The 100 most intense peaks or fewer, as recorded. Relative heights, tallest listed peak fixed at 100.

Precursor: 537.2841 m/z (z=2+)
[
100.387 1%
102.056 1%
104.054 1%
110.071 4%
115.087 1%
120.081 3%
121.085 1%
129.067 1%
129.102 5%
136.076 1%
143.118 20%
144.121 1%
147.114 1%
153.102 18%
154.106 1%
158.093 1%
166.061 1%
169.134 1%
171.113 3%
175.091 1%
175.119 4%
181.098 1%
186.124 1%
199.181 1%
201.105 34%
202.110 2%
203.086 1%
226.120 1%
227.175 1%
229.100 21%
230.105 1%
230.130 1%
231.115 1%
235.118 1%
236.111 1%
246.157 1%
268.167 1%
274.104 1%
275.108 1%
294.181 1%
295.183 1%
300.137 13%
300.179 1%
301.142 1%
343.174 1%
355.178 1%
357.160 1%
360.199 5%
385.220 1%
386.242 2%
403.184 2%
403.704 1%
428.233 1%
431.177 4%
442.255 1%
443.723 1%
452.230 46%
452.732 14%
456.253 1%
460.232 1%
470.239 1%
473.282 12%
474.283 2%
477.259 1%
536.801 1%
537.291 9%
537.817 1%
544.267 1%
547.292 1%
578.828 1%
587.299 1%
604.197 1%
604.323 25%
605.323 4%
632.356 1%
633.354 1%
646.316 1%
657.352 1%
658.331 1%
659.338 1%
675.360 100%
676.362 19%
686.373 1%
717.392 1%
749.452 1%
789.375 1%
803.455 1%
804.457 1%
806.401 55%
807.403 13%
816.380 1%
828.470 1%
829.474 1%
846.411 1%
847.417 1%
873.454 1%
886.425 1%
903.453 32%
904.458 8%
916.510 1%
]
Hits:
* GIPMAMINAR (prob. 99%)
PTMs: none | Formula: C45H80N14O12S2 | Matched intensity: 88% | From protein: 3-deoxy-D-manno-octulosonic acid transferase (Amuc_0474, B2UNU2) | Protein positions: 151-160 | Measured neutral mass: 1072.554 Da
Fragment matches:
- 104.054: immonium M
- 143.118: a2
- 144.121: a2 iso1
- 153.102: b2-18
- 154.106: b2-18 iso1
- 158.093: y1-17
- 171.113: b2
- 175.091: internal MA-28
- 175.119: y1
- 201.105: internal PM-28
- 202.110: internal PM-28 iso1
- 203.086: internal MA
- 229.100: internal PM
- 230.105: internal PM iso1
- 246.157: y2
- 268.167: b3
- 300.137: internal PMA
- 301.142: internal PMA iso1
- 343.174: y3-17
- 360.199: y3
- 403.704: y7^2+
- 431.177: internal PMAM
- 452.230: y8^2+
- 452.732: y8^2+ iso1
- 456.253: y4-17
- 470.239: b5
- 473.282: y4
- 474.283: y4 iso1
- 587.299: y5-17
- 604.323: y5
- 605.323: y5 iso1
- 658.331: y6-17
- 659.338: y6-17 iso1
- 675.360: y6
- 676.362: y6 iso1
- 789.375: y7-17
- 806.401: y7
- 807.403: y7 iso1
- 886.425: y8-17
- 903.453: y8
- 904.458: y8 iso1

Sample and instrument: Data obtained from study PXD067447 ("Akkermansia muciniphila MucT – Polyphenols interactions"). Biological source: Akkermansia muciniphila ATCC BAA-835. The sample: strain: MucT (ATCC BAA-835); material: cells; medium: basal medium; treatment: vehicle control; time: 21 h. Enzyme used for proteolysis: trypsin. Data were collected with HCD fragmentation on Orbitrap Exploris 480.